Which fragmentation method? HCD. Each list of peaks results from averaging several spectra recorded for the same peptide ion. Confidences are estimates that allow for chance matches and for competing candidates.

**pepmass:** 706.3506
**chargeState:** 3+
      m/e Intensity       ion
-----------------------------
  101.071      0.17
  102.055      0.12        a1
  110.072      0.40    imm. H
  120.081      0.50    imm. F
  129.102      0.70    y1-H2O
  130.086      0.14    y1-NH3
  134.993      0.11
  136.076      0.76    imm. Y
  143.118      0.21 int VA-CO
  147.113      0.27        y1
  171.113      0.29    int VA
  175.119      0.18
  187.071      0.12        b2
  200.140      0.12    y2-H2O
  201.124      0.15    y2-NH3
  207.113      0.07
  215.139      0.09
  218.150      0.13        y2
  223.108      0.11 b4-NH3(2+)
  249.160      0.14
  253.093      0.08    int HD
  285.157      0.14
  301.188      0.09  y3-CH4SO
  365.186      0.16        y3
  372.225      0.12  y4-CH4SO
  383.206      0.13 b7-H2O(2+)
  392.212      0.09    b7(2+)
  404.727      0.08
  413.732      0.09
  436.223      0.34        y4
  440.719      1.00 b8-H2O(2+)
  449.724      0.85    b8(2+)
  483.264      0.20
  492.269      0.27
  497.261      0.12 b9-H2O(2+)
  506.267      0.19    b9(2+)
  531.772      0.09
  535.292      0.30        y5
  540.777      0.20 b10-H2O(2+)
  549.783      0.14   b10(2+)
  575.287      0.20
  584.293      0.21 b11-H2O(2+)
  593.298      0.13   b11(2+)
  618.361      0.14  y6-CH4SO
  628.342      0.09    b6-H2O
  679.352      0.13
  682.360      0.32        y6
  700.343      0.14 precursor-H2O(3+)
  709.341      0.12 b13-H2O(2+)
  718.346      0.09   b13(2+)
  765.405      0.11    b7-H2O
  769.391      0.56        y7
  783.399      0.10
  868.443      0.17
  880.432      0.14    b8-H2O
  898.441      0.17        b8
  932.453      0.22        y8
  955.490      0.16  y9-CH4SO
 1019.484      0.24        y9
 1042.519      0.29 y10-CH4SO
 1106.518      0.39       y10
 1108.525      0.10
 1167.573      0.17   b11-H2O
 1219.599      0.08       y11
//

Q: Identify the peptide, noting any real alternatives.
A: EGFKIAHDISSYSFVAM[+15.9949]AK
Match probability: 99%

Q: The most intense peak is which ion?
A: The ion at m/z 440.719 is b8-H2O(2+), corresponding to the first 8 residues (EGFKIAHD), charge 2+ after loss of water.

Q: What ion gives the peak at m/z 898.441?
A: The ion observed at m/z 898.441 is b8. It represents the first 8 residues (EGFKIAHD), charge 1+.